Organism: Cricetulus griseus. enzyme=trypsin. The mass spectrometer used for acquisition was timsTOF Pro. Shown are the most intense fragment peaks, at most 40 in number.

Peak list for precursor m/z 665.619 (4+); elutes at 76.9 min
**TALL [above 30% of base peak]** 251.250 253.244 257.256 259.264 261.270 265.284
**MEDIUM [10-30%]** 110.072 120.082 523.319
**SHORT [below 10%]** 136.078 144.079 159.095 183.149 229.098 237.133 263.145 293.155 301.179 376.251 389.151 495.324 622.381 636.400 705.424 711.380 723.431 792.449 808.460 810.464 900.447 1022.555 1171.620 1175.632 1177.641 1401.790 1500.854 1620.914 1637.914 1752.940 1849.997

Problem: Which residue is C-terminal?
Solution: Q, that is, glutamine.

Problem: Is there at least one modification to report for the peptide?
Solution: Yes, namely a TMTpro tag on the N-terminus and a TMTpro tag on K18.

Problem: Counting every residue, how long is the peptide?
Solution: It contains 19 residues.

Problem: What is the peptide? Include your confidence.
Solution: [+304.2071]-AFLSSPDHVNRPINGNGK[+304.2071]Q
Probability correct: 0.99

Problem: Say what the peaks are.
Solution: imm. H at 110.072, imm. F at 120.082, b1 at 376.251, a2 at 495.324, b2 at 523.319, b3 at 636.400, b4-H2O at 705.424, b4 at 723.431, b5-H2O at 792.449, b5 at 810.464, b7 at 1022.555, y10 at 1401.790, y11 at 1500.854, y12 at 1637.914, y13 at 1752.940, y14 at 1849.997

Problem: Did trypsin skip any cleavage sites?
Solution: 1 in total, after K18.

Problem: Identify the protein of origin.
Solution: Glutathione S-transferase (I79_018157, G3I3Y6), residues 203 to 221 (not unique: other genes encoding it, 1).

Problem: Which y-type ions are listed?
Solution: y10, y11, y12, y13 and y14.